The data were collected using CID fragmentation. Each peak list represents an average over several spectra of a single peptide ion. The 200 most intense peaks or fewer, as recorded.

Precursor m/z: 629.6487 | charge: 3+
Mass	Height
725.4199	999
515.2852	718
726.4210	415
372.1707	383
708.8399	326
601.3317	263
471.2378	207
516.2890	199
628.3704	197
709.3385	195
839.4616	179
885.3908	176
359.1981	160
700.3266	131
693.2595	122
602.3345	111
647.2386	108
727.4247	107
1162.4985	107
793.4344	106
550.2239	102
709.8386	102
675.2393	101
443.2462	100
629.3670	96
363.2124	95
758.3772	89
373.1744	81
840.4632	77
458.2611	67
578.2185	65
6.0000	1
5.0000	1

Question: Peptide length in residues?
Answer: Residue count: 17.

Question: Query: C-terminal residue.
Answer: Arginine, symbol R.

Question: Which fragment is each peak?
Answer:
359.1981	y3
458.2611	y4
515.2852	y5
725.4199	y7
363.2124	y7^2+
839.4616	y8
708.8399	y13^2+
758.3772	y14^2+
372.1707	b3
471.2378	b4
885.3908	b8
1162.4985	b10
700.3266	y13-NH3^2+
443.2462	a4
578.2185	int. PEMGY
373.1744	b3 M+1
516.2890	y5 M+1
709.3385	y13^2+ M+1
709.8386	y13^2+ M+2
726.4210	y7 M+1
727.4247	y7 M+2
840.4632	y8 M+1

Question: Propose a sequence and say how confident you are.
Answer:
- LEEVPEMGYNPLGVPSR: 99%

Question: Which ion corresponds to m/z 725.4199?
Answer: You are looking at y7 at m/z 725.4199, which corresponds to the last 7 residues (PLGVPSR), charge 1+.